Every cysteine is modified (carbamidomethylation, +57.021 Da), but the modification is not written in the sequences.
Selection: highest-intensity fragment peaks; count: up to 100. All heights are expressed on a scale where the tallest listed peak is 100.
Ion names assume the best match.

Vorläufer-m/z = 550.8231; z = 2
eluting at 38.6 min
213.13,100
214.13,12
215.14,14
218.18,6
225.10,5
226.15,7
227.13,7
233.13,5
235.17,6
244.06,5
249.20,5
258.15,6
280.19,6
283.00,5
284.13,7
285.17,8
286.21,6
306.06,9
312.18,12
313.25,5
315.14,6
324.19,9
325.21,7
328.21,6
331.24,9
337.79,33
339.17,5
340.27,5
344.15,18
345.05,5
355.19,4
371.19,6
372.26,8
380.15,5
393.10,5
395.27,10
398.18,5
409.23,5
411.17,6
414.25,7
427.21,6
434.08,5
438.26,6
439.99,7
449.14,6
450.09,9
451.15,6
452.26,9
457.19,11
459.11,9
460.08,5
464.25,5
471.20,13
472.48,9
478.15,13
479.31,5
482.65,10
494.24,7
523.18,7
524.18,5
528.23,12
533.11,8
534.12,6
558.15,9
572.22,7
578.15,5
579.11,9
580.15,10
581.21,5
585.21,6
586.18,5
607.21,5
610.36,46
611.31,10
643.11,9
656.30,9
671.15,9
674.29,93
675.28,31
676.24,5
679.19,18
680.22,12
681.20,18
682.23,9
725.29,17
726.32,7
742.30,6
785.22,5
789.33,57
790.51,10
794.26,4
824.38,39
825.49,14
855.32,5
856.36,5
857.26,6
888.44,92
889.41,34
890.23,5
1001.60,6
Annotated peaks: 213.13 -> b2 | 674.29 -> y6 | 888.44 -> y8 | 789.33 -> y7 | 889.41 -> y8 iso1 | 337.79 -> y6²⁺ | 675.28 -> y6 iso1 | 478.15 -> y4 | 312.18 -> b3 | 790.51 -> y7 iso1 | 395.27 -> y7²⁺ | 331.24 -> y3 | 284.13 -> a3 | 427.21 -> b4 | 1001.60 -> y9 | 218.18 -> y2 | 409.23 -> b4-H2O | 479.31 -> y4 iso1
Call: VIVDPVM[+15.9949]IAK
Confidence in the match: 99%
Mods: oxidation on M7 | Formula: C50H89N11O14S | Monoisotopic mass: 1099.6311 Da | Error: +0.5 ppm | Matched intensity: 43% | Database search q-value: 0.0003 | Protein match: Hydroxymethylpyrimidine/phosphomethylpyrimidine kinase (thiD, O31620) | Residues: 102-111 | Neutral mass: 1099.632 Da | Stretches of unproven order: P5-V6, A9-K10

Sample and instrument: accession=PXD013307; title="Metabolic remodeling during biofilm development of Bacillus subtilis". The material is from Bacillus subtilis subsp. subtilis NCIB 3610 = ATCC 6051 = DSM 10. Sample details: strain: NCIB 3610; material: pellicle biofilm cells; time: 28 h. The protease here was trypsin. Fragmentation by HCD. Fragments were measured at unit resolution, so match them within 0.5 m/z.